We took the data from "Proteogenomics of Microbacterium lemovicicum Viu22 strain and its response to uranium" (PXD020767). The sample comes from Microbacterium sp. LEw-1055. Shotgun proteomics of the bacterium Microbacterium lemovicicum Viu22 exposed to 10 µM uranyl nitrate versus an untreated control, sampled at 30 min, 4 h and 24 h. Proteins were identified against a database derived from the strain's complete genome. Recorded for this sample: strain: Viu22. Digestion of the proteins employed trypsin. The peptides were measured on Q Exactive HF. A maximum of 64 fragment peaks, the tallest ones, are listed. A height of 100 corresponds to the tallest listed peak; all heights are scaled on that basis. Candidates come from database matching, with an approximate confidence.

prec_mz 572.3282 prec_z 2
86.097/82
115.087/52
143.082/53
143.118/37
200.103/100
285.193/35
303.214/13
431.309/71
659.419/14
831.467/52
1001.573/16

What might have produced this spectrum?
AAGLGDLDKRK (99%)

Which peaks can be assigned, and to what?
- imm(L/I), 86.097
- a2, 115.087
- b2, 143.082
- b3, 200.103
- y2, 303.214
- y3, 431.309
- y5, 659.419
- y7, 831.467
- y9, 1001.573

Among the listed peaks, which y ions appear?
y2, y3, y5, y7 and y9.

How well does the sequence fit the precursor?
Calc. m/z 572.3277, error +0.9 ppm.